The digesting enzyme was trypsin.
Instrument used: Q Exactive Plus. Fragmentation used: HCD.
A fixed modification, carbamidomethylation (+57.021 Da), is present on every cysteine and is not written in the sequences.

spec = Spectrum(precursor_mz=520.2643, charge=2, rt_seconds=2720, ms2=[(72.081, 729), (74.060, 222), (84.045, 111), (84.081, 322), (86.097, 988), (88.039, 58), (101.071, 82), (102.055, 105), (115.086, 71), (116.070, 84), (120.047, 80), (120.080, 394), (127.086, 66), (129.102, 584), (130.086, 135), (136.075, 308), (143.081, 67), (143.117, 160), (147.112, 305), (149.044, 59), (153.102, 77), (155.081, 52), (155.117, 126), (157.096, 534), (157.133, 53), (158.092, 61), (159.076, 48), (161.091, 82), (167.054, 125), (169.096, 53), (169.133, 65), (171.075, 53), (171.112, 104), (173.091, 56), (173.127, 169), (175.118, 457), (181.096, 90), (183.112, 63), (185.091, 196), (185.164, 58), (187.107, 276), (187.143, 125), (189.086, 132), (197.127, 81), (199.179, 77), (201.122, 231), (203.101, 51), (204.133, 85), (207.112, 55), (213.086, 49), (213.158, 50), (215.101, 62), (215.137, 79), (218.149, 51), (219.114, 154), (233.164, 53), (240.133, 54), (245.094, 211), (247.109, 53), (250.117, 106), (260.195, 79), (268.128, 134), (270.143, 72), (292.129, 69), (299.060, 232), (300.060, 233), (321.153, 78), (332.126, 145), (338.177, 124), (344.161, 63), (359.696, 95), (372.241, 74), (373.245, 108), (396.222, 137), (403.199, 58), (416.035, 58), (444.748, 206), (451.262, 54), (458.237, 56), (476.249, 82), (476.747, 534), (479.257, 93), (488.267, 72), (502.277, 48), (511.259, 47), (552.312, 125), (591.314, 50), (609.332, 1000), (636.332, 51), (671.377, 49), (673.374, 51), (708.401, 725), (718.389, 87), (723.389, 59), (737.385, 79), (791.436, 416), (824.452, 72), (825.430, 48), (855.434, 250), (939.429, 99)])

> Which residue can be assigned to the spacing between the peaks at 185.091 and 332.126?
The two peaks differ by 147.035; this matches methionine (M) with oxidation, residue mass 147.035.

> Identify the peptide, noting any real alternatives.
SPM(+15.99)VGTLYR (almost certain, 99%)

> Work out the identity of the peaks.
609.332 is y5 | 86.097 is imm(L/I) | 72.081 is imm(V) | 708.401 is y6 | 157.096 is a2 | 476.747 is y8++ | 175.118 is y1 | 791.436 is y7-CH4SO | 136.075 is imm(Y) | 855.434 is y7 | 74.060 is imm(T) | 245.094 is PM(+15.99) internal | 444.748 is y8-CH4SO++ | 185.091 is b2 | 219.114 is M(+15.99)V-CO internal | 332.126 is b3 | 268.128 is b3-CH4SO | 552.312 is y4 | 187.143 is TL-CO internal | 338.177 is y2 | 197.127 is TL-H2O internal | 215.137 is TL internal | 321.153 is y2-NH3 | 488.267 is prec-CH4SO++ | 344.161 is PM(+15.99)V internal | 158.092 is y1-NH3 | 451.262 is y3 | 247.109 is M(+15.99)V internal | 159.076 is GT internal | 511.259 is prec-H2O++

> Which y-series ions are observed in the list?
y1, y2, y3, y4, y5, y6, y7 and y8.

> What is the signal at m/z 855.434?
The peak at m/z 855.434 is the ion y7, which here means the last 7 residues (MVGTLYR), charge 1+.